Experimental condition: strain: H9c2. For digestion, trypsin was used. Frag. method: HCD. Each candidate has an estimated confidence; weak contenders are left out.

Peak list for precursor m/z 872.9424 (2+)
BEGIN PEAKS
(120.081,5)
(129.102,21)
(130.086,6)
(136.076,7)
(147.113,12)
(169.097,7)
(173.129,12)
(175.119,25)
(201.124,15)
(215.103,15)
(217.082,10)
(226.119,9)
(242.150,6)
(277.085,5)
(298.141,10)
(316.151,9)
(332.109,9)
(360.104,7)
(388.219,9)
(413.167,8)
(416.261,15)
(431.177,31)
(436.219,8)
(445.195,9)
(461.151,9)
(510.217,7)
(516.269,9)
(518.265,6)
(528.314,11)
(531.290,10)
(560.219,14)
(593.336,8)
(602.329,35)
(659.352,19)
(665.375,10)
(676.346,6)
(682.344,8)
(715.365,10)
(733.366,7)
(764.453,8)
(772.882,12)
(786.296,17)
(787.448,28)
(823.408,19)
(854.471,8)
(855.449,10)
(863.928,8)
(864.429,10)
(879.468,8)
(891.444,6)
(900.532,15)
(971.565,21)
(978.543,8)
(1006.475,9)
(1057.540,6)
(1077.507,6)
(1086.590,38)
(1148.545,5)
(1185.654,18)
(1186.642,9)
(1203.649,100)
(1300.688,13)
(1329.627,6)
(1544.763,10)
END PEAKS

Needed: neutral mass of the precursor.
Mass (neutral) 1743.870 Da, computed as (m/z − 1.00728) × 2.

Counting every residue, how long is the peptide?
Peptide length = 15 residues.

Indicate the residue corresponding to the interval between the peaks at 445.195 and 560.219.
The difference is 115.024, which corresponds to aspartate (D), residue mass 115.027.

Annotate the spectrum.
175.119 y1 +R, 416.261 y3 +LQ, 531.290 y4 +D, 659.352 y5 +Q, 787.448 y6 +K, 900.532 y7 +L, 971.565 y8 +A, 1086.590 y9 +D, 1185.654 y10 +V, 593.336 y10^2, 1300.688 y11 +D, 715.365 y12^2 +E, 1544.763 y13 +D, 772.882 y13^2, 823.408 y14^2 +T, 201.124 b2 +VT, 316.151 b3 +D, 445.195 b4 +E, 560.219 b5 +D, 1329.627 b12, 298.141 b3-H2O, 173.129 a2, 863.928 p-H2O^2, 864.429 p-NH3^2, 215.103 internal DV, 217.082 internal TD, 242.150 internal LQ, 360.104 internal DED, 461.151 internal TDED

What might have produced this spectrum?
{"VTDEDVDALKQDLQR": "99%"}

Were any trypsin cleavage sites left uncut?
Missed cleavages: 1; C-terminal to K10.

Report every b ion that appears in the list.
b2, b3, b4, b5 and b12.

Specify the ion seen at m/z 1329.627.
m/z 1329.627 is assigned as b12, that is, the first 12 residues (VTDEDVDALKQD), charge 1+.